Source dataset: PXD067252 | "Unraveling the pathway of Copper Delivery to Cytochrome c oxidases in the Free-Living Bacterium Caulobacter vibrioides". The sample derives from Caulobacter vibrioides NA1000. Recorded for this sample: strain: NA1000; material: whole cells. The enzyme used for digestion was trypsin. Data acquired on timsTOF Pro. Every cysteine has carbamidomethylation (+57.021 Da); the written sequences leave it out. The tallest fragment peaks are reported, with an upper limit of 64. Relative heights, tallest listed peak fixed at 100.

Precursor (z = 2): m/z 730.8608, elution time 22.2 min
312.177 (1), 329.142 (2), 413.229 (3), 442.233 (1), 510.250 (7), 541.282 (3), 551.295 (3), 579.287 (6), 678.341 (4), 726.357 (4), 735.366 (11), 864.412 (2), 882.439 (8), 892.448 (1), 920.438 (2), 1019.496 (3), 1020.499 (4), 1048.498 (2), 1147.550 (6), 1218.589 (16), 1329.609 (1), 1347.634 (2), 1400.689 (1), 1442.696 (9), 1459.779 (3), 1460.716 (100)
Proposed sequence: LEAGAHFGHQTHR
Posterior probability: 99%
Modifications: none | Chemical formula: C63H93N23O18 | Calculated monoisotopic mass: 1459.7069 Da | Bonds covered: 10 of 12 | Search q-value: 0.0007 | From protein: Small ribosomal subunit protein uS2 (rpsB, B8GWS3) | Cleavage: one end was not made by the enzyme
Peak annotations: 312.177 (y2); 413.229 (y3); 442.233 (b5); 510.250 (y8^2); 541.282 (y4); 551.295 (a6); 579.287 (b6); 678.341 (y5); 726.357 (b7); 735.366 (y6); 864.412 (y7-H2O); 882.439 (y7); 892.448 (a9); 920.438 (b9); 1019.496 (y8); 1020.499 (a10); 1048.498 (b10); 1147.550 (y10); 1218.589 (y11); 1329.609 (y12-H2O); 1347.634 (y12); 1460.716 (precursor)